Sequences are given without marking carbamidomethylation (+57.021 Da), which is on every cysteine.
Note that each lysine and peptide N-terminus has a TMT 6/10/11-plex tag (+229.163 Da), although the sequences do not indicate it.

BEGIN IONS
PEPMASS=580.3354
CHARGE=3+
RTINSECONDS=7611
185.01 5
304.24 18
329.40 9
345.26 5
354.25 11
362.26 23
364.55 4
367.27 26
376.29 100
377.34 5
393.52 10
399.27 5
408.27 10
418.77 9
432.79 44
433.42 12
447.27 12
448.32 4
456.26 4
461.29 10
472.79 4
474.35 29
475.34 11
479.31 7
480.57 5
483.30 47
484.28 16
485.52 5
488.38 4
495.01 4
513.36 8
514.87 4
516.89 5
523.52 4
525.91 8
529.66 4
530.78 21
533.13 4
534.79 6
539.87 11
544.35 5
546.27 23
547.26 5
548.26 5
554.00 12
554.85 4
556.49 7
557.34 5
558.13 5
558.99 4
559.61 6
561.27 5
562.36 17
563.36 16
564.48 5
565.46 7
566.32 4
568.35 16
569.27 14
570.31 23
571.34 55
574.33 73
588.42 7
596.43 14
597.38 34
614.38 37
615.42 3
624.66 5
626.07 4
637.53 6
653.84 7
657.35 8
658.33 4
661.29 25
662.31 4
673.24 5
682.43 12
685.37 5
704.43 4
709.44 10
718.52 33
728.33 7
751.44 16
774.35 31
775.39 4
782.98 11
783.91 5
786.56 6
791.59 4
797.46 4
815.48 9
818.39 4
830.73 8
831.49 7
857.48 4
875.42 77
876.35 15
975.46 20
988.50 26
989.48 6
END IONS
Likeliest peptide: VALTHLTLDLEER (high)
Mods: only the fixed ones; Chemical formula: C74[13C]4H132N19[15N]O24; Mass error: +0.9 ppm; Bonds covered: 11 of 12; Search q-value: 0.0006; Protein's organism: Homo sapiens
Assigned peaks:
304.24  y2
376.29  b5(2+) or y9(3+)
432.79  b6(2+)
447.27  y11(3+)
474.35  b7-18(2+)
483.30  b7(2+)
513.36  b3
530.78  b8-18(2+)
539.87  b8(2+)
546.27  y4
547.26  y4 13C
574.33  precursor-18(3+)
596.43  b4-18
597.38  b9(2+)
614.38  b4
615.42  b4 13C
653.84  b10(2+)
661.29  y5
662.31  y5 13C
709.44  b11-18(2+)
718.52  b11(2+)
751.44  b5
774.35  y6
775.39  y6 13C
782.98  b12(2+)
875.42  y7
876.35  y7 13C
988.50  y8
989.48  y8 13C

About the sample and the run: Sampled organism(s): Homo sapiens. The sample: run type: fraction series; strain: Jurkat; material: cells; health: T-cell acute lymphoblastic leukemia cell line; time: 4 hours; tmt channels: vehicle (DMSO) x3, ALV1 1 µM, ALV2 1 µM; fraction: 5. Enzyme: trypsin. The spectra come from Orbitrap Fusion Lumos, and fragmentation was by CID. Fragment m/z values are accurate only to about 0.5.